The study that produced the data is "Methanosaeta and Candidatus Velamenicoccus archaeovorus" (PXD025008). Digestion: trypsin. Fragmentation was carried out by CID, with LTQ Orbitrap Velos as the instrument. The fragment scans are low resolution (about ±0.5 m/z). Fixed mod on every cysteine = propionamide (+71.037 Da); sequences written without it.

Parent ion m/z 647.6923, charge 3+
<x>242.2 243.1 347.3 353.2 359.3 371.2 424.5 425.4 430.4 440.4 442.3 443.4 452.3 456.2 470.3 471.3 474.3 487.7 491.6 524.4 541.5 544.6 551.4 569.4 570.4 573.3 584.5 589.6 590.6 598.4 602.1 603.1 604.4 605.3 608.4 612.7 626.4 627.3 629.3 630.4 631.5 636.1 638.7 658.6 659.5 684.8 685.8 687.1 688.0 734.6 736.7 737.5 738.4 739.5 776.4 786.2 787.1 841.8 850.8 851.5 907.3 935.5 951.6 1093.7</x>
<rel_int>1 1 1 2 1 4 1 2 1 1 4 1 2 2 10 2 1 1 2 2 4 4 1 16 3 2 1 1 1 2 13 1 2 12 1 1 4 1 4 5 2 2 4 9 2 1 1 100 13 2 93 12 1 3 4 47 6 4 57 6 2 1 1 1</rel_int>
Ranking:
1. AGIEVVGIDLDASKVDAIR: 0.99
Monoisotopic mass: 1940.0579 Da; Mass error: -1.4 ppm; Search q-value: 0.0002; Residues the ladder does not order: A1-G2, L10-K14, V15-R19
Assignments:
- 371.2: b4
- 442.3: a5
- 470.3: b5
- 471.3: b5 iso1
- 524.4: y15+++
- 541.5: a6
- 544.6: y10++
- 569.4: b6
- 570.4: b6 iso1
- 573.3: y5
- 602.1: y11++
- 605.3: y17+++
- 626.4: b7
- 627.3: b7 iso1
- 658.6: y12++
- 687.1: y13++
- 736.7: y14++
- 739.5: b8
- 786.2: y15++
- 850.8: y16++